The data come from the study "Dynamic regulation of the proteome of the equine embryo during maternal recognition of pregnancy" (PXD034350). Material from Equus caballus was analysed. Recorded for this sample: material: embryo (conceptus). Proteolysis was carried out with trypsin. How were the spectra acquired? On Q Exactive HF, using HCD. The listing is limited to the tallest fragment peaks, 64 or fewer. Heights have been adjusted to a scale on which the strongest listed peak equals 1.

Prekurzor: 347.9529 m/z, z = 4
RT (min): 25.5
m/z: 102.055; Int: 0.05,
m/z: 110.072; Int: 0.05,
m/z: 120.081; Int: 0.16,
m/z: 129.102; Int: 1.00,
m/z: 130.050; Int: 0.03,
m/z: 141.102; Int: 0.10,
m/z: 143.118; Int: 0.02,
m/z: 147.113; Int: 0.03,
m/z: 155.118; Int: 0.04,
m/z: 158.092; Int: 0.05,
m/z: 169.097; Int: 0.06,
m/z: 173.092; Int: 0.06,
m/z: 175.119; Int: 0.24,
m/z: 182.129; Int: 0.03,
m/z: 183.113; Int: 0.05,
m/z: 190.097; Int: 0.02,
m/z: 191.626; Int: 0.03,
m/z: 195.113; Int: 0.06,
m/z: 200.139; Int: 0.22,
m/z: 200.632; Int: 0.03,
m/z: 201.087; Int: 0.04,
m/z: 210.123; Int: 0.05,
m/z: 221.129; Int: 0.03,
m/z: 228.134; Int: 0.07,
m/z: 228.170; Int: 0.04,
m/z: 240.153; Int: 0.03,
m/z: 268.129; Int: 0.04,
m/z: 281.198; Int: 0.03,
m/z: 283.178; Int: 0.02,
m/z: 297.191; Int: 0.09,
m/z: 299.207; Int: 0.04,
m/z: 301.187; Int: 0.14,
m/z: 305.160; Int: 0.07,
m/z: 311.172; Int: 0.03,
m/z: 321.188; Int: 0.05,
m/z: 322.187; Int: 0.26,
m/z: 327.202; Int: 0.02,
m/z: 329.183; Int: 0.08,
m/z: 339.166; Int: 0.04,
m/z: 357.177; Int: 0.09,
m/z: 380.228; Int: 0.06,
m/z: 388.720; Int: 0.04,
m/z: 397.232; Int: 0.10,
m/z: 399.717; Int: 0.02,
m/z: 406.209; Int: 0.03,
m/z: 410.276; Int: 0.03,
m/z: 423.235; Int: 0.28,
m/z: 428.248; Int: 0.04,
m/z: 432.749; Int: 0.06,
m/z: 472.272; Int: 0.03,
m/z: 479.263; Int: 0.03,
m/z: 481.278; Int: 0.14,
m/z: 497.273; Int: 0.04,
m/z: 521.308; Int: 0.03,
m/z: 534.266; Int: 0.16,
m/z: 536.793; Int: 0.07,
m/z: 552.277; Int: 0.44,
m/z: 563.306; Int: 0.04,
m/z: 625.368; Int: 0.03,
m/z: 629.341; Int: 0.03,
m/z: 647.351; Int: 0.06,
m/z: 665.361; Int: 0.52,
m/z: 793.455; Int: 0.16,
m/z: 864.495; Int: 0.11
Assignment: VKAEPAKIETFR (99%)
Modified residues: none
Annotated peaks: immonium E at 102.055; immonium F at 120.081; b3-H2O++ at 141.102; y1-NH3+ at 158.092; int PA at 169.097; int AE-CO at 173.092; y1+ at 175.119; int KA at 200.139; int AE at 201.087; b2+ at 228.170; y4-NH3++ at 268.129; b3-H2O+ at 281.198; int PAK at 297.191; b3+ at 299.207; y2-NH3+ at 305.160; int KAE-H2O at 311.172; y8+++ at 321.188; y2+ at 322.187; int KAE at 329.183; y6-NH3++ at 388.720; y6++ at 397.232; y3-NH3+ at 406.209; int PAKI at 410.276; y3+ at 423.235; b4+ at 428.248; y7++ at 432.749; y8-H2O++ at 472.272; y8++ at 481.278; y4-H2O+ at 534.266; y9-H2O++ at 536.793; y4+ at 552.277; y5-H2O+ at 647.351; y5+ at 665.361; y6+ at 793.455; y7+ at 864.495